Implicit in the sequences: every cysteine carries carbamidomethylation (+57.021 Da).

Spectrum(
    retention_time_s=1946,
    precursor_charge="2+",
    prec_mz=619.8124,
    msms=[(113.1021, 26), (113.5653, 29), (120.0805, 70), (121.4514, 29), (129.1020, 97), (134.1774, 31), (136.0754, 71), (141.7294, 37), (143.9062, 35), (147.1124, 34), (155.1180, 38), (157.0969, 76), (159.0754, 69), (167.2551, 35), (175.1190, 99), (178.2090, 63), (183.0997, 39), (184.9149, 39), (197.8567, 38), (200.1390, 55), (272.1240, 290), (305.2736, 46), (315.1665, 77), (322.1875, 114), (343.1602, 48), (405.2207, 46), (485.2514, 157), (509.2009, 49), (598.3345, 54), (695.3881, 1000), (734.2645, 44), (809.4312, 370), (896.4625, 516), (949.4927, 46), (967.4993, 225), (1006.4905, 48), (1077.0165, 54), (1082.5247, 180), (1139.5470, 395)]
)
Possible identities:
1. VGDASNPLYFR | 0.99
PTMs: none
Formula: C56H83N15O17
Calculated monoisotopic mass: 1237.6091 Da
Precursor error: +0.9 ppm
Cleavages seen: 10 of 10
Specificity: one end was not made by the enzyme
Peak assignments: y1 175.12; y2 322.19; y3 485.25; y4 598.33; y5 695.39; y6 809.43; y6^2 405.22; y7 896.46; y8 967.50; y9 1082.52; y10 1139.55; b2 157.10; b3 272.12; b4 343.16; y8-18 949.49; a2 129.10; a4 315.17; int AS 159.08; F immonium 120.08; Y immonium 136.08

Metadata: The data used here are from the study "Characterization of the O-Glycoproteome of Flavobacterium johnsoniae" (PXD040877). Sample origin: Flavobacterium johnsoniae UW101. The peptides result from digestion with trypsin. Measured on Orbitrap Fusion Lumos.